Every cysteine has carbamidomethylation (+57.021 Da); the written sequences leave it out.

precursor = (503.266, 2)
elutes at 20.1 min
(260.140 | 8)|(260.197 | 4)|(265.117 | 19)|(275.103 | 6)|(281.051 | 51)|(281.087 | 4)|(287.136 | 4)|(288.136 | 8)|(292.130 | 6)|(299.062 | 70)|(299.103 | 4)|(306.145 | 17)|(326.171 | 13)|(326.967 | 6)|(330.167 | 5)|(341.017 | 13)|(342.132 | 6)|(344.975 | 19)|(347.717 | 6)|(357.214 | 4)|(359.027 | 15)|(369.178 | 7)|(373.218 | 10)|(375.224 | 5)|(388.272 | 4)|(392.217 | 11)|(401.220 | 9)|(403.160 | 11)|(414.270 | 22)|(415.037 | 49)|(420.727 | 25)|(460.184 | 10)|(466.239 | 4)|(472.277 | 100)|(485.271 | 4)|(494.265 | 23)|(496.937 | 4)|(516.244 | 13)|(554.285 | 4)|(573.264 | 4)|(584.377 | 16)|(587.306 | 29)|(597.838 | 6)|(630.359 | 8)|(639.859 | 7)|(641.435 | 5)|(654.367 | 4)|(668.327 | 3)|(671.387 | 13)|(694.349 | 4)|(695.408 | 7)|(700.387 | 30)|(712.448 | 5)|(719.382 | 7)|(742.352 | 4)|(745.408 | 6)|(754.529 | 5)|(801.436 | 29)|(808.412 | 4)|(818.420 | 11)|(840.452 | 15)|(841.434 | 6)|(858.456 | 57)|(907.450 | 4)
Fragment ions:
- y3, 375.224
- y4, 472.277
- y5, 587.306
- y6, 700.387
- y7, 801.436
- y7²⁺, 401.220
- y8, 858.456
- b3, 306.145
- y3-H2O, 357.214
- y7-H2O²⁺, 392.217
- y8-H2O, 840.452
- y8-NH3, 841.434
- y8-H2O²⁺, 420.727
- b3-H2O, 288.136
- b5-H2O, 516.244
- precursor-H2O²⁺, 494.265
- int(LDP), 326.171
- int(TLD), 330.167
- int(DPE), 342.132
Rank 1: FGTLDPEVK
Estimated probability: 99%
PTMs: none
Share of listed intensity explained: 46%
Precursor neutral mass: 1004.517 Da
Residues the ladder does not order: E7-K9

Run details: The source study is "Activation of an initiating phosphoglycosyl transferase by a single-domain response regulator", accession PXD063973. The sample was prepared from Myxococcus xanthus DK 1622. Proteins were proteolysed with trypsin. Fragmentation by HCD; spectra measured on Orbitrap Exploris 480.